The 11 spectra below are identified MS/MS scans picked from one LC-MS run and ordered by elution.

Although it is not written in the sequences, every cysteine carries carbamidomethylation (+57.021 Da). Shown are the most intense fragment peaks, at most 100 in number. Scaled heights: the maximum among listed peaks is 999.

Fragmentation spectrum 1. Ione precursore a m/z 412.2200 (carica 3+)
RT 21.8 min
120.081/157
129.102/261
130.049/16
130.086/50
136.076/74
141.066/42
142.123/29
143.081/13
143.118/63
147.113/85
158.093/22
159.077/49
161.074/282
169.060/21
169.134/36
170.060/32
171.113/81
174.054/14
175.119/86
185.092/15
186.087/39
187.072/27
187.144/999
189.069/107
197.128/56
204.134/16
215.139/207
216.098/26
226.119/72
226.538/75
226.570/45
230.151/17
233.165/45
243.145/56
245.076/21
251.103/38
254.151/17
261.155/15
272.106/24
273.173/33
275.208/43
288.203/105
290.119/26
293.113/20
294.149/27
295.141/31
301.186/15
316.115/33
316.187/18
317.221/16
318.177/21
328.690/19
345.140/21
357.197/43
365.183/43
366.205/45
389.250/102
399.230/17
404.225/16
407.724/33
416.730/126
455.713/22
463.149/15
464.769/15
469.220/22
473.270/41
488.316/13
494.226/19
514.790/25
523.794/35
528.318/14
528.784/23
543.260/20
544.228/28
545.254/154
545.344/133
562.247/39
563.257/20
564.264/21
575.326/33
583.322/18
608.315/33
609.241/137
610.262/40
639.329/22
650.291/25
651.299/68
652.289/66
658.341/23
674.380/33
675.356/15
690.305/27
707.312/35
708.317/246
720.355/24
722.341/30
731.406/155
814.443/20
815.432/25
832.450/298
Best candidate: GMTLTGEGVNKK
Assignment confidence: 99%
Interpreted peaks: 832.450 y8; 161.074 a2; 129.102 y1-H2O; 731.406 y7; 545.344 y5; 416.730 y8++; 189.069 b2; 389.250 y3; 147.113 y1; 130.086 y1-NH3; 366.205 y7++; 275.208 y2; 357.197 y7-H2O++; 473.270 y9++; 523.794 y10++; 407.724 y8-H2O++; 273.173 y5++; 674.380 y6; 690.305 b7; 290.119 b3; 815.432 y8-NH3; 514.790 y10-H2O++; 272.106 b3-H2O; 345.140 int TGEG; 814.443 y8-H2O; 543.260 b6-H2O; 328.690 y6-H2O++; 316.187 int TLT; 528.318 y5-NH3; 488.316 y4

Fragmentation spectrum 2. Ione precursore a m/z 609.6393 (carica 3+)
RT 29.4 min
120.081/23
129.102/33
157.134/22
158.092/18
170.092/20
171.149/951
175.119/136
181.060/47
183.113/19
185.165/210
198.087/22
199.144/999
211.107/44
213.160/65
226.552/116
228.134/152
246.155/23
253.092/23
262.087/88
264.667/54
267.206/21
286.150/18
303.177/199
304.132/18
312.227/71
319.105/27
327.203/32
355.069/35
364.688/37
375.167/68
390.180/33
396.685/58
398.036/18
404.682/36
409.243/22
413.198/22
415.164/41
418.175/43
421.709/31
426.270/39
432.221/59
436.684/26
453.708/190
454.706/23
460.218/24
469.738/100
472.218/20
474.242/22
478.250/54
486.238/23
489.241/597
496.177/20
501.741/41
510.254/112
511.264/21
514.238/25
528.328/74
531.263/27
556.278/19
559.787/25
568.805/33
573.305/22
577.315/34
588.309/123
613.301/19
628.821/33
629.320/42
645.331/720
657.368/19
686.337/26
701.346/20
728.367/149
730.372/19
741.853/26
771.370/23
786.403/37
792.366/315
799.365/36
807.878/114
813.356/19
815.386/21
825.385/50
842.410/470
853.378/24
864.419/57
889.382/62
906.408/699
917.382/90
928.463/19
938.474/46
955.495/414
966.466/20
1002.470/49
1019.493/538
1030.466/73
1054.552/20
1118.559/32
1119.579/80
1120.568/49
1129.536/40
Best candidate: VLNEDHYGLEEPKQR
Assignment confidence: 90%
Interpreted peaks: 185.165 a2; 303.177 y2; 175.119 y1; 807.878 y13++; 1119.579 y9; 528.328 y4; 213.160 b2; 864.419 y14++; 264.667 y4++; 629.320 y10++ M+1; 786.403 y6; 799.365 y13-NH3++; 628.821 y10++; 327.203 b3; 686.337 y11++; 741.853 y12-H2O++; 853.378 b7-H2O; 657.368 y5; 286.150 y2-NH3; 158.092 y1-NH3
Probable co-eluting peptide: VVINM[+15.9949]GVGEGAR, charge 2, m/z 609.32; its peaks: 199.144 b2; 246.155 y2; 312.227 b3; 426.270 b4; 432.221 y4; 489.241 y5; 573.305 b5; 588.309 y6; 645.331 y7; 792.366 y8; 906.408 y9; 1019.493 y10; 1118.559 y11

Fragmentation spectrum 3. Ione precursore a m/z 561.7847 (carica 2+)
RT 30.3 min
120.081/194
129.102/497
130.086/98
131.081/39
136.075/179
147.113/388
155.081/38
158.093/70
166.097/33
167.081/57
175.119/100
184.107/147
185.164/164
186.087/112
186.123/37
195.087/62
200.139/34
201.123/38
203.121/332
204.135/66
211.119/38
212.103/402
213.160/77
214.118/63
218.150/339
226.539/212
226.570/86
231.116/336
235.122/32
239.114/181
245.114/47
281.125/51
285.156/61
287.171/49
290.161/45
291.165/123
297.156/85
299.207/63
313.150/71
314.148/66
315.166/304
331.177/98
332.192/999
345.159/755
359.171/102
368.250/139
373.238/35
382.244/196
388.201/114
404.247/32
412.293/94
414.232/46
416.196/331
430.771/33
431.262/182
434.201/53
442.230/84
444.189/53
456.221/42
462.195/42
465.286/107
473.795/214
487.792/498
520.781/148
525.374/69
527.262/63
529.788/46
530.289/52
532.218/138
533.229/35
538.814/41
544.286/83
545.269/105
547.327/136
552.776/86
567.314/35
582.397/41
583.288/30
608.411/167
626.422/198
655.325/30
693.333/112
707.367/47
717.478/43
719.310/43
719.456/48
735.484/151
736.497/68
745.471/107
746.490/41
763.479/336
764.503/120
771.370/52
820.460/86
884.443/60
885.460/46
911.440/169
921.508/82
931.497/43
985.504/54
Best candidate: HTIGM[+15.9949]YLSGK
Assignment confidence: 90%
Interpreted peaks: 129.102 y1-H2O; 147.113 y1; 239.114 b2; 136.075 Imm-Y; 291.165 y3; 130.086 y1-NH3; 820.460 y8-CH4SO; 552.776 p-H2O++; 921.508 y9-CH4SO; 204.135 y2; 884.443 y8; 985.504 y9; 530.289 p-CH4SO++ M+1; 771.370 y7; 707.367 y7-CH4SO; 529.788 p-CH4SO++; 719.310 b6; 211.119 a2; 186.123 y2-H2O; 567.314 y5; 404.247 y4

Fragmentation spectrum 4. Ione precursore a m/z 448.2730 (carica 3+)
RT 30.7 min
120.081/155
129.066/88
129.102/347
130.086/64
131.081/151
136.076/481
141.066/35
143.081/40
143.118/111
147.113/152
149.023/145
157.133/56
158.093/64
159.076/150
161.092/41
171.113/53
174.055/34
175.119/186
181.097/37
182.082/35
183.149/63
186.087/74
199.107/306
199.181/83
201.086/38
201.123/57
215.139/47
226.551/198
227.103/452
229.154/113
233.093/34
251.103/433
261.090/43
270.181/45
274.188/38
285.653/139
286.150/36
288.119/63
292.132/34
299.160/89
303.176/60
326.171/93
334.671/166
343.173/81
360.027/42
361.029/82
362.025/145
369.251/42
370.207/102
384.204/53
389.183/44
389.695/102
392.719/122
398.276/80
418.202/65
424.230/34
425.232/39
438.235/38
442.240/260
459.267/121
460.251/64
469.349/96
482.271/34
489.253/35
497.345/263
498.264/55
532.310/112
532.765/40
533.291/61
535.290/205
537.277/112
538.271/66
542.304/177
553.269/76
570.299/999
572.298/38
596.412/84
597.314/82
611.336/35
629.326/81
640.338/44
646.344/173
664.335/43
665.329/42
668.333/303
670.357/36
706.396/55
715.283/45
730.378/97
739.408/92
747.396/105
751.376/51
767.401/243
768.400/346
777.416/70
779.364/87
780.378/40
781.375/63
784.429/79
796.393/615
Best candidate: KVGIVVTNGGGTIK
Assignment confidence: 90%
Interpreted peaks: 129.102 y1-H2O; 497.345 b5; 542.304 b12++; 646.344 y7; 147.113 y1; 532.310 y6; 747.396 y8; 730.378 y8-NH3; 469.349 a5; 596.412 b6; 629.326 y7-NH3; 398.276 b4; 130.086 y1-NH3; 201.123 y4-NH3++

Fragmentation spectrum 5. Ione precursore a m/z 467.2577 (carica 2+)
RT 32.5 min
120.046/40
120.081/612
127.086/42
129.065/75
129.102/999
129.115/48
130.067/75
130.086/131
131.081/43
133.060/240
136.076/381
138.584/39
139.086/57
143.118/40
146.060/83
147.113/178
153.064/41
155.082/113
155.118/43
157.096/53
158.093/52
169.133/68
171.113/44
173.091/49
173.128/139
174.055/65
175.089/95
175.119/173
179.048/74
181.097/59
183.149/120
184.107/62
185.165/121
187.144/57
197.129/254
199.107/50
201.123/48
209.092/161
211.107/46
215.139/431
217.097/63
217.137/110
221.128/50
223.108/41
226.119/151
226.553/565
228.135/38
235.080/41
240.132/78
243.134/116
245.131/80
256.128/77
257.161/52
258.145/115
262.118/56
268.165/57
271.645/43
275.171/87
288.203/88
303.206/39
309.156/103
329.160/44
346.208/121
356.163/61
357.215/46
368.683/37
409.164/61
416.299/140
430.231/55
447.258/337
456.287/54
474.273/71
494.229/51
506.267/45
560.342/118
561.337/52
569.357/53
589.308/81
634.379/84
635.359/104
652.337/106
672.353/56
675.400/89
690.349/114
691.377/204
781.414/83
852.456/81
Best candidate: EIMITAQK
Assignment confidence: 99%
Interpreted peaks: 129.102 y1-H2O; 215.139 a2; 447.258 y4; 691.377 y6; 147.113 y1; 130.086 y1-NH3; 346.208 y3; 560.342 y5; 243.134 b2; 258.145 y2-NH3; 275.171 y2; 356.163 b3-H2O; 430.231 y4-NH3; 257.161 y2-H2O

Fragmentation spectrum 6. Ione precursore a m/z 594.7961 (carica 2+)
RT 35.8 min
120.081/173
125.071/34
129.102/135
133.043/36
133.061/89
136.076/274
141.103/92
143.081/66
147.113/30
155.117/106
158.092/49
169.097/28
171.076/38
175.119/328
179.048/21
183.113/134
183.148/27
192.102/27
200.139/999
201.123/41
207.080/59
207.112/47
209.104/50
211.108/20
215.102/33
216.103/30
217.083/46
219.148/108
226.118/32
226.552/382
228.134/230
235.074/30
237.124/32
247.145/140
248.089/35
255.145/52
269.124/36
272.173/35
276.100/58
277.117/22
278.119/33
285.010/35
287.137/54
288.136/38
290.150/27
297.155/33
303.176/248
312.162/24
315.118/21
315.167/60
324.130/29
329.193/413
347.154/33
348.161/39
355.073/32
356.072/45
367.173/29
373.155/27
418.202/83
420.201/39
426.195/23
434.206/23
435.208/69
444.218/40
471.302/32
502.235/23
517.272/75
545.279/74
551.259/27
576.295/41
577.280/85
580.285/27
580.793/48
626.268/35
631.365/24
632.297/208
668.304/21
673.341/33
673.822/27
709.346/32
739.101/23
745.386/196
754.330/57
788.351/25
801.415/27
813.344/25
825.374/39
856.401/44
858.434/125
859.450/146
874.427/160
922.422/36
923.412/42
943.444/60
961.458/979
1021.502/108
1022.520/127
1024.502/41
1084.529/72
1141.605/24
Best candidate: NISELSTDGPR
Assignment confidence: 99%
Interpreted peaks: 200.139 a2; 961.458 y9; 329.193 y3; 175.119 y1; 228.134 b2; 632.297 y6; 874.427 y8; 183.113 int IS-H2O; 943.444 y9-H2O; 315.167 b3; 255.145 y2-NH3; 158.092 y1-NH3; 217.083 int SE; 201.123 int IS; 272.173 y2; 297.155 b3-H2O; 312.162 y3-NH3; 426.195 b4-H2O; 211.108 b2-NH3
Probable co-eluting peptide: M[+15.9949]SQADAHYGGNLVDGAR, charge 3, m/z 593.27; its peaks: 235.074 b2; 303.176 y3; 418.202 y4; 517.272 y5; 1021.502 y10

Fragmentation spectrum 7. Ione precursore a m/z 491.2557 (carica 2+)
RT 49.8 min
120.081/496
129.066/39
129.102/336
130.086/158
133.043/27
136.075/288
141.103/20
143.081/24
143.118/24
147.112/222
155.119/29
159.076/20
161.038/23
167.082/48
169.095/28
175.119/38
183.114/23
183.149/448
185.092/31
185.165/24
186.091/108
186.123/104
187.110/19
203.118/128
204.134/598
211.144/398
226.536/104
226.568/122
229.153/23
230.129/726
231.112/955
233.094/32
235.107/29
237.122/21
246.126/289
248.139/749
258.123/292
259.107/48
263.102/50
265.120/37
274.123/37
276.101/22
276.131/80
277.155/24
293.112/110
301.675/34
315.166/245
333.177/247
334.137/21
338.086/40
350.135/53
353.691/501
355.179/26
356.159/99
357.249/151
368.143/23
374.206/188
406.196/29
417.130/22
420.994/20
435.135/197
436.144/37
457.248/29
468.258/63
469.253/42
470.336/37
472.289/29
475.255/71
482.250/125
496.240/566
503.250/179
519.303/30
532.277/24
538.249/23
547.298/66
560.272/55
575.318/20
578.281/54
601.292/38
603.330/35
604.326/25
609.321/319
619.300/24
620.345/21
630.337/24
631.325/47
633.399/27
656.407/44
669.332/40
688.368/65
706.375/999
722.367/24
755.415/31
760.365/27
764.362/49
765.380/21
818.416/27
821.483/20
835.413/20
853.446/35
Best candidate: QFPLYEGK
Assignment confidence: 99%
Interpreted peaks: 706.375 y6; 248.139 a2; 204.134 y2; 496.240 y4; 353.691 y6++; 120.081 Imm-F; 183.149 int PL-CO; 211.144 int PL; 129.102 y1-H2O; 609.321 y5; 258.123 b2-H2O; 136.075 Imm-Y; 333.177 y3; 315.166 y3-H2O; 147.112 y1; 374.206 int PLY; 503.250 int PLYE; 130.086 y1-NH3; 482.250 p-H2O++; 293.112 int YE; 186.123 y2-H2O; 356.159 b3-NH3; 276.131 b2; 688.368 y6-H2O; 468.258 b4-H2O; 560.272 int PLYEG; 350.135 int YEG; 259.107 b2-NH3; 631.325 b5-H2O; 265.120 int YE-CO; 853.446 y7; 406.196 int LYE; 760.365 b6-H2O; 355.179 b3-H2O; 277.155 int LY; 187.110 y2-NH3
Probable co-eluting peptide: RIYGGTSTYLPIK, charge 3, m/z 490.28; its peaks: 357.249 y3; 470.336 y4; 547.298 b5; 633.399 y5

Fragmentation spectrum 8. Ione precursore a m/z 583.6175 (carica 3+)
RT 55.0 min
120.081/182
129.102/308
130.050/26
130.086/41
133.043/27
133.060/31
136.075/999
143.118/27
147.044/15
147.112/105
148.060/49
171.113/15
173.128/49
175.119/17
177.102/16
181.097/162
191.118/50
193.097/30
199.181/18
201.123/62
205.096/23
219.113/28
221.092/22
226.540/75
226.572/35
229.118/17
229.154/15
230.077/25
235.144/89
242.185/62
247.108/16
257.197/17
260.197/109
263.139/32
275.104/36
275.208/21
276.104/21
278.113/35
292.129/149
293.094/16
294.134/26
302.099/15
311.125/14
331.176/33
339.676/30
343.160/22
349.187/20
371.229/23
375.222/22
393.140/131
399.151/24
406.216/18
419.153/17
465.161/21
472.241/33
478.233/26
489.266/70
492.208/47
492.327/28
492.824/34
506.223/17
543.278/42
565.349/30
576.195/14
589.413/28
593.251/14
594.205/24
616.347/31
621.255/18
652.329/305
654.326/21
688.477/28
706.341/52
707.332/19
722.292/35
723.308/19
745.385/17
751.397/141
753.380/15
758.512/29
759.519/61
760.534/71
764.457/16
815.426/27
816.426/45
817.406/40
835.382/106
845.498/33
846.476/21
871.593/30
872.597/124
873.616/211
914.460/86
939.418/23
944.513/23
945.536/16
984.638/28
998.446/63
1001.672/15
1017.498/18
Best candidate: LKEGDYEYVYNDIK
Assignment confidence: 99%
Interpreted peaks: 136.075 Imm-Y; 129.102 y1-H2O; 652.329 y5; 751.397 y6; 393.140 int YND; 260.197 y2; 835.382 b7; 147.112 y1; 914.460 y7; 489.266 y4; 998.446 b8; 201.123 int DI-CO; 242.185 b2; 706.341 b6; 492.208 int VYND; 543.278 b5; 130.086 y1-NH3; 278.113 int YN; 472.241 y4-NH3; 263.139 b5-H2O++; 230.077 int ND; 371.229 b3; 375.222 y3; 343.160 int NDI; 465.161 int EGDY; 229.118 int DI; 506.223 int YNDI; 302.099 int EGD

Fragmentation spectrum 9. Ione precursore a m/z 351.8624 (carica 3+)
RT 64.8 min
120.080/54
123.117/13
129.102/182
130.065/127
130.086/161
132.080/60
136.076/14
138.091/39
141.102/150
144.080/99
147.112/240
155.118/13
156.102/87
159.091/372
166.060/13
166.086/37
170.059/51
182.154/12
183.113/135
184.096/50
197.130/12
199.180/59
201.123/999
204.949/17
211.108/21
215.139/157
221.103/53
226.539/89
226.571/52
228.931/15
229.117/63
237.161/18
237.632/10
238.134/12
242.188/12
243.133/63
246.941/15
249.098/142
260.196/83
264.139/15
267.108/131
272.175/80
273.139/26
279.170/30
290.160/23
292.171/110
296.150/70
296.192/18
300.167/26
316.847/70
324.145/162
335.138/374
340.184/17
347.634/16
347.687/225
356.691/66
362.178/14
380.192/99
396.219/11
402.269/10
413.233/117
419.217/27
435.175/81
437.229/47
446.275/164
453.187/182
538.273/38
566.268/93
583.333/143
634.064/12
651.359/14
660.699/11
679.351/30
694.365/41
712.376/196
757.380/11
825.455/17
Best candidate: DLIEHWIK
Assignment confidence: 99%
Interpreted peaks: 201.123 a2; 159.091 Imm-W; 147.112 y1; 347.687 y5-H2O++; 712.376 y5; 453.187 int EHW; 129.102 y1-H2O; 446.275 y3; 324.145 int HW; 130.086 y1-NH3; 215.139 int IE-CO; 583.333 y4; 249.098 int EH-H2O; 267.108 int EH; 413.233 y6++; 292.171 y4++; 380.192 int IEH; 566.268 int IEHW; 260.196 y2; 435.175 int EHW-H2O; 296.150 int HW-CO; 356.691 y5++; 243.133 int IE; 229.117 b2; 437.229 int HWI; 694.365 y5-H2O; 211.108 b2-H2O; 825.455 y6

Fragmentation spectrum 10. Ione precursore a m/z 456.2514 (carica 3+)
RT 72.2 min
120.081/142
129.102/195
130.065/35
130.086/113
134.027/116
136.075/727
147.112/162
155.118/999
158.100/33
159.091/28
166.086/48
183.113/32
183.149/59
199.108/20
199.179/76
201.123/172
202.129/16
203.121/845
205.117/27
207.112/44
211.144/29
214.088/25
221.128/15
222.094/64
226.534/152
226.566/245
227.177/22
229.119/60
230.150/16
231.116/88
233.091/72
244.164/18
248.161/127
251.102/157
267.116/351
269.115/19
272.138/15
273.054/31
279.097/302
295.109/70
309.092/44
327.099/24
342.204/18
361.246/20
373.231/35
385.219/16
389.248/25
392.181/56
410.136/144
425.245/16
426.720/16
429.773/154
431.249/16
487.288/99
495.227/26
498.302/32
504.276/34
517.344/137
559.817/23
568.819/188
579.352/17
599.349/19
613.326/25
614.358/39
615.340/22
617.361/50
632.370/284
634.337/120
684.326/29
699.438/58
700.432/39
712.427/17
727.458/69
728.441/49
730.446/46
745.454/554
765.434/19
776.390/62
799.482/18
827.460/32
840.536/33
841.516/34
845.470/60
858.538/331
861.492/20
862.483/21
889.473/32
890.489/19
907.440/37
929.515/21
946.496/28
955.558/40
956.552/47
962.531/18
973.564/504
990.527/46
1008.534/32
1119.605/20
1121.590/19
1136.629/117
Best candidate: VMYDILDRITK
Assignment confidence: 99%
Interpreted peaks: 203.121 a2; 136.075 Imm-Y; 745.454 y6; 973.564 y8; 267.116 int MY-CO; 858.538 y7; 279.097 int YD; 632.370 y5; 129.102 y1-H2O; 568.819 y9++; 201.123 int DI-CO; 147.112 y1; 251.102 int YD-CO; 429.773 y7++; 410.136 int MYD; 517.344 y4; 248.161 y2; 634.337 y10++; 1136.629 y9; 130.086 y1-NH3; 487.288 y8++; 231.116 b2; 199.179 int IL-CO; 295.109 int MY; 229.119 int DI; 392.181 int YDI; 955.558 y8-H2O; 614.358 y5-H2O; 373.231 y6++; 841.516 y7-NH3; 840.536 y7-H2O; 498.302 int ILDR; 559.817 y9-H2O++; 615.340 y5-NH3; 227.177 int IL; 361.246 y3; 342.204 int DIL; 230.150 y2-H2O; 385.219 int LDR

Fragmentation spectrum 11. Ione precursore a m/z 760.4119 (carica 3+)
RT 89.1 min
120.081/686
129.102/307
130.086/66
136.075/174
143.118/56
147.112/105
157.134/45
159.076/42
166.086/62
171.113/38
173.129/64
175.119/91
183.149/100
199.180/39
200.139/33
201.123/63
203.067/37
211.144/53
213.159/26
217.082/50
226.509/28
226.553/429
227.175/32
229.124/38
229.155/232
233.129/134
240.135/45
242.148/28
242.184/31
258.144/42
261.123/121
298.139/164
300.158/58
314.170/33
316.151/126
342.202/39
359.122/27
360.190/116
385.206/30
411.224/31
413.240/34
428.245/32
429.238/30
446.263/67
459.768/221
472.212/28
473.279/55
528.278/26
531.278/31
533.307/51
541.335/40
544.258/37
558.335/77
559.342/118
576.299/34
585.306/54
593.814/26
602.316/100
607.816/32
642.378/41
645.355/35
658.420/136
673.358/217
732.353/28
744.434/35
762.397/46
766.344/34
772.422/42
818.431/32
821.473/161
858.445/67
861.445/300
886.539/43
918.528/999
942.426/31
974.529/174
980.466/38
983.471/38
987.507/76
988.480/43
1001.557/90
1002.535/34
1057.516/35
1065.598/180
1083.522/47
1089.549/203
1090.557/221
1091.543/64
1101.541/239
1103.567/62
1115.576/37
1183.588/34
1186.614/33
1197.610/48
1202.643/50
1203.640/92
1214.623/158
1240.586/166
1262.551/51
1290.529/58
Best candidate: IKEVATTDENLFPYVLEAVK
Assignment confidence: 99%
Interpreted peaks: 918.528 y8; 120.081 Imm-F; 129.102 y1-H2O; 861.445 y15-NH3++; 1101.541 b10; 229.155 y2-NH3; 459.768 y8++; 673.358 int PYVLEA; 1065.598 y9; 136.075 Imm-Y; 821.473 y7; 1214.623 b11; 658.420 y6; 233.129 int PY-CO; 261.123 int PY; 559.342 y5; 360.190 int PYV; 147.112 y1; 602.316 int PYVLE; 987.507 b9; 858.445 b8; 446.263 y4; 130.086 y1-NH3; 300.158 int EVA; 143.118 int VA-CO; 473.279 int PYVL; 533.307 y9++; 217.082 int TD; 1197.610 b11-NH3; 1083.522 b10-H2O; 240.135 int KE-H2O; 258.144 int KE; 642.378 b6; 541.335 b5; 342.202 int VLE; 171.113 int VA; 413.240 int VLEA; 314.170 int LEA; 607.816 b11++; 428.245 y4-H2O; 242.184 b2; 429.238 y4-NH3; 359.122 int DEN; 213.159 int VL

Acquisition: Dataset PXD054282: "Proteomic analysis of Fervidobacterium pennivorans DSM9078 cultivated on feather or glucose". Origin (species): Fervidobacterium pennivorans DSM 9078. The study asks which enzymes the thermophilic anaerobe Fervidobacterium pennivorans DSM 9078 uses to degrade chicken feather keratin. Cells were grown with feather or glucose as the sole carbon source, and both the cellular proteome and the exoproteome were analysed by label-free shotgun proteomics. Experimental condition: strain: DSM 9078; genome: CP003260. The protease used was trypsin. Which instrument? Orbitrap Exploris 480.